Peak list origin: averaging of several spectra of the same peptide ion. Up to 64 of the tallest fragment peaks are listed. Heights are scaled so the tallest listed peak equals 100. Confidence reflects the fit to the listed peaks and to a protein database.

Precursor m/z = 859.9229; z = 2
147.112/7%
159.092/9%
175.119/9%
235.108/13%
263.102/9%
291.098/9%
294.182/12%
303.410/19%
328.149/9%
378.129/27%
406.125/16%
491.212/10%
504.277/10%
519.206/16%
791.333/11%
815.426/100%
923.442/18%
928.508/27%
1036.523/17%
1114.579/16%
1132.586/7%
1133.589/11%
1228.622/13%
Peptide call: DFDLNWIPVDSIER, 0.99
Molecular formula: C78H115N19O25
Monoisotopic mass: 1717.8312 Da
Source protein: Colicin I receptor (cirA, P17315)
Residues: 119-132
Protein's organism: Escherichia coli
Order not fixed by the main ion series: D1-F2, P8-D10, S11-E13
Fragment matches: 175.119 -> y1, 504.277 -> y4, 815.426 -> y7, 928.508 -> y8, 1114.579 -> y9, 1228.622 -> y10, 263.102 -> b2, 378.129 -> b3, 491.212 -> b4, 791.333 -> b6, 235.108 -> a2, 159.092 -> immonium W

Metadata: Sample from Escherichia coli. These are HCD spectra.